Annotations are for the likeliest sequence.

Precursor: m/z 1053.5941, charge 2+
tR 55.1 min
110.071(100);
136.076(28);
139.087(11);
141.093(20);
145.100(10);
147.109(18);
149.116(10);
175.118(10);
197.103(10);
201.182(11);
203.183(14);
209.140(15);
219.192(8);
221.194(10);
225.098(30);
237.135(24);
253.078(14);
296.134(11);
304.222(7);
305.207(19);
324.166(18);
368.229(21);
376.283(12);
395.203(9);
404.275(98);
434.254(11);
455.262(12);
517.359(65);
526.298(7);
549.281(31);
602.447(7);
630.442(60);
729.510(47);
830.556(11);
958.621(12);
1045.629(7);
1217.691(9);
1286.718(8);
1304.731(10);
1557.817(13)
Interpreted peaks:
110.071 imm(H)
136.076 imm(Y)
237.135 internal HV
296.134 internal ASH
305.207 tag ion
368.229 y3
376.283 a1
395.203 internal ASHV
404.275 b1
455.262 y4
517.359 b2
526.298 y5
602.447 a3
630.442 b3
729.510 b4
830.556 b5
958.621 b6
1045.629 b7
1217.691 b9
1286.718 b10-H2O
1304.731 b10
Possible identities:
* (+304.21)-VLLVTQSGDSYLASHVI (firm, 99%)
Modifications: an iTRAQ 8-plex tag on the N-terminus
Theoretical neutral mass: 2105.1675 Da
Backbone bonds with an ion: 12 of 16
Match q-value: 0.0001
Observed mass: 2105.174 Da
Cleavage: one end was not made by the enzyme
Residues whose order the peaks leave open: G8-D9, Y11-L12, H15-I17

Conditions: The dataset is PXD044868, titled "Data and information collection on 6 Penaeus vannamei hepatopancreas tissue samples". Sample species: Penaeus vannamei. Recorded for this sample: material: hepatopancreas; treatment: white spot syndrome virus infection; time: 12 h post infection. Digestion: trypsin. Data acquired on Q Exactive HF.